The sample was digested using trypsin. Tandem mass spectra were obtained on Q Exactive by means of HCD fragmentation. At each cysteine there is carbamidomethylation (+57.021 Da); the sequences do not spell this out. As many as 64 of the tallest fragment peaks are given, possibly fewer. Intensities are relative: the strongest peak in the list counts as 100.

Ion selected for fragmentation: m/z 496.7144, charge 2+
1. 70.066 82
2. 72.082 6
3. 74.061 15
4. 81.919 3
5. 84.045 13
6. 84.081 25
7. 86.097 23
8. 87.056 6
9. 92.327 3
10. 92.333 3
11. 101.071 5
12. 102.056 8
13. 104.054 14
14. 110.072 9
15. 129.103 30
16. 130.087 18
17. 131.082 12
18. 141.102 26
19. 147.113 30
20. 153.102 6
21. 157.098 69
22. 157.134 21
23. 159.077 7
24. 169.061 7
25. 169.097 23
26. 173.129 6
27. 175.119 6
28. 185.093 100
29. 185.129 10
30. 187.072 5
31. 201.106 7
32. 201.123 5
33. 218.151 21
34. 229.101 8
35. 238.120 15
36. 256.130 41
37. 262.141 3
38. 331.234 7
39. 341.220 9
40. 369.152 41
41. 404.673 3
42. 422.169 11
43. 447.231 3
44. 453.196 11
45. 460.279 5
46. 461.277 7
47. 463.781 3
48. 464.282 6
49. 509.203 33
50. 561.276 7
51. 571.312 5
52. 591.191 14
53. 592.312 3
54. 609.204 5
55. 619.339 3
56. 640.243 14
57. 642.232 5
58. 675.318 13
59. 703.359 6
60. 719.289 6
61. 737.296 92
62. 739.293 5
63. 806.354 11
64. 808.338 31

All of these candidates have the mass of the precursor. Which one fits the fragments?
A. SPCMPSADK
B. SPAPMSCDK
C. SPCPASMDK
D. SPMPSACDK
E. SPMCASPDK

Answer: B
Ion matches (b and y): 6 for A, 12 for B, 6 for C, 7 for D and 6 for E.

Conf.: 99%
Fragment matches: imm(P) at 70.066, imm(K-NH3) at 84.081, imm(M) at 104.054, y1-H2O at 129.103, y1-NH3 at 130.087, PA-CO internal at 141.102, y1 at 147.113, a2 at 157.098, PA internal at 169.097, b2 at 185.093, PM-CO internal at 201.106, PM internal at 229.101, b3-H2O at 238.120, b3 at 256.130, y2 at 262.141, y6++ at 369.152, y7++ at 404.673, y3 at 422.169, y8++ at 453.196, y4 at 509.203, PMSCD internal at 591.191, y5 at 640.243, y6-H2O at 719.289, y6 at 737.296, y7 at 808.338